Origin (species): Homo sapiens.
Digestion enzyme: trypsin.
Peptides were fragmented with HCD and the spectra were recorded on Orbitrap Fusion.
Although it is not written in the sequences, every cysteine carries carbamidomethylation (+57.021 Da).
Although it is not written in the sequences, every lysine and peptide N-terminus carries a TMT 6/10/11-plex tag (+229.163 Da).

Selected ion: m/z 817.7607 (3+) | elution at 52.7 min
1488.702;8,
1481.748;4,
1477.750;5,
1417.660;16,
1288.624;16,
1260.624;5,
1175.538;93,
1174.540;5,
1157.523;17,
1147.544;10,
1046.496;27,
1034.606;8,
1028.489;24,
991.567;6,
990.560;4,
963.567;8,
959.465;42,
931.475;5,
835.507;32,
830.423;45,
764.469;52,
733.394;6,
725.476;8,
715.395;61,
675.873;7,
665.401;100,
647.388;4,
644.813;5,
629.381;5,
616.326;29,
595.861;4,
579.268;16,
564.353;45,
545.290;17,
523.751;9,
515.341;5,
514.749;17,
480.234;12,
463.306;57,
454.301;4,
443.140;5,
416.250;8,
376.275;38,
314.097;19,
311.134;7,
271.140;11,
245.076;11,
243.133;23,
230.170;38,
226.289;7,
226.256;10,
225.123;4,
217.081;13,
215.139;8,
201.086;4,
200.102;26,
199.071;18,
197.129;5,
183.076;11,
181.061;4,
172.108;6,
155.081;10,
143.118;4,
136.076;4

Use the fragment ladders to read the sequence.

For precursor m/z 817.7607 and charge 3+: neutral mass 2450.260 Da.

y series, read from the C-terminus, starting from water plus a proton (19.018):
y1 376.275: +357.257 = K(+229.16)
y2 463.306: +87.031 = S
y3 564.353: +101.047 = T
y4 665.401: +101.048 = T
y5 764.469: +99.068 = V
y6 835.507: +71.038 = A
y7 963.567: +128.060 = Q
y8 1034.606: +71.039 = A
Subtract the last y ion from the whole peptide (MH+): 1416.66 = residues not identified by this step

In the b series, reading runs from the N-terminus and begins at a proton (1.007):
b1 416.250: +415.243 = W with the terminal +229.16
b2 545.290: +129.040 = E
b3 616.326: +71.036 = A
b4 715.395: +99.069 = V
b5 830.423: +115.028 = D
b6 959.465: +129.042 = E
b7 1046.496: +87.031 = S
b8 1175.538: +129.042 = E
b9 1288.624: +113.086 = L/I
b10 1417.660: +129.036 = E
b11 1488.702: +71.042 = A

Answer: the peptide is WEAVDESELEAQAVTTSK, with calculated mass 2450.258 Da. The steps do not tell L from I, so the letters chosen there are not shown by the ladders.

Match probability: 0.99
Peak assignments: y4 665.401 | b8 1175.538 | b4 715.395 | y2 463.306 | y5 764.469 | b5 830.423 | y3 564.353 | b6 959.465 | intact tag 230.170 | y1 376.275 | y6 835.507 | b3 616.326 | b7 1046.496 | internal-AQ 200.102 | b7-H2O 1028.489 | internal-EL 243.133 | internal-ES-H2O 199.071 | b2 545.290 | b8-H2O 1157.523 | b9 1288.624 | b10 1417.660 | internal-ES 217.081 | internal-AQA 271.140 | internal-DE 245.076 | internal-EA-H2O 183.076 | a8 1147.544 | y7 963.567 | y8 1034.606 | internal-EL-CO 215.139 | b1 416.250 | b11 1488.702 | internal-AQ-CO 172.108 | a6 931.475 | a9 1260.624 | y4-H2O 647.388 | internal-EL-H2O 225.123 | internal-EA 201.086